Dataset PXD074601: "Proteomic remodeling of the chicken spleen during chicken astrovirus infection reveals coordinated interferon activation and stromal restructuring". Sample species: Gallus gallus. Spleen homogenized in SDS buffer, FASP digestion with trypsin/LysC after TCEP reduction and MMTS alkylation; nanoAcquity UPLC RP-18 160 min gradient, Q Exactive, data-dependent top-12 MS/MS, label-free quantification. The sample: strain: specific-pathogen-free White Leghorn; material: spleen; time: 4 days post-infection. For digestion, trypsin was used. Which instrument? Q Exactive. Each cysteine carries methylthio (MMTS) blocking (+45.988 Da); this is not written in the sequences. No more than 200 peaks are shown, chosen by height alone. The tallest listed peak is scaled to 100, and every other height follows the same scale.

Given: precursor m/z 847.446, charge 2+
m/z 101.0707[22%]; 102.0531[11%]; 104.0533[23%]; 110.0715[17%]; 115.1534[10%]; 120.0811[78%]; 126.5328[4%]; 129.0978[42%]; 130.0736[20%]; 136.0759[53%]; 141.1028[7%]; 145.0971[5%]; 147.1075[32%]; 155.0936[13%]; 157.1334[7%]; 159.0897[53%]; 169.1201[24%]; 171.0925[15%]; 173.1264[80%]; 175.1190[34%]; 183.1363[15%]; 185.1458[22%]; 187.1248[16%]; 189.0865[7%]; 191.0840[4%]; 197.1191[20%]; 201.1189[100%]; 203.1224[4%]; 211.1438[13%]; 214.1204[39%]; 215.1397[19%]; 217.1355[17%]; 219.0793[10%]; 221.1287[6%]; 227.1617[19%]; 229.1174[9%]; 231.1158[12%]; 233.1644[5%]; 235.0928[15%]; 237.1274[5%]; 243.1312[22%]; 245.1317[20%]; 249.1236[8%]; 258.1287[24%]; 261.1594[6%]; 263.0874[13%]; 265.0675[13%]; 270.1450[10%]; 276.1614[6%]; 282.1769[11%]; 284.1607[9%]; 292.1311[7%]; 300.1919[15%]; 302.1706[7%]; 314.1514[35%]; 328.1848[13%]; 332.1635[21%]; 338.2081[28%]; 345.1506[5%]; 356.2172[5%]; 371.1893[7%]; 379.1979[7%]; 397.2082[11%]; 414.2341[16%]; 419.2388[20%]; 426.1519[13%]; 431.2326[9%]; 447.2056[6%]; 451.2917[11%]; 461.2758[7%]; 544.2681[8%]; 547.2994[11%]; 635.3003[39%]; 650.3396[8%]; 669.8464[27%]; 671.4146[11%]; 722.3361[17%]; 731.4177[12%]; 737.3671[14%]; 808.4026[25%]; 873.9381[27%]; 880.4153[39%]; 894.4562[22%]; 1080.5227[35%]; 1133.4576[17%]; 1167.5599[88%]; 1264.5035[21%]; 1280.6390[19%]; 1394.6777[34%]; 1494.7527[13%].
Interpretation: TVVNISSLCALQPFR
Confidence in the match: almost certain, 99%
Not ruled out: none
Monoisotopic mass: 1692.8691 Da; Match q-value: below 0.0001; Protein match: Sepiapterin reductase (SPR, A0A8V0ZD26); Species: Gallus gallus; Precursor neutral mass: 1692.877 Da; Order not fixed by the main ion series: T1-V2, S7-L8, A10-L11, P13-F14
Marked peaks: 175.1190 = y1 +R, 419.2388 = y3 +PF, 547.2994 = y4 +Q, 731.4177 = y6 +AL, 880.4153 = y7 +C, 1080.5227 = y9 +SL, 1167.5599 = y10 +S, 1280.6390 = y11 +I, 1394.6777 = y12 +N, 201.1189 = b2 +TV, 300.1919 = b3 +V, 414.2341 = b4 +N, 282.1769 = b3-18, 397.2082 = b4-17, 173.1264 = a2, 447.2056 = LCAL internal, 101.0707 = Imm-Q, 120.0811 = Imm-F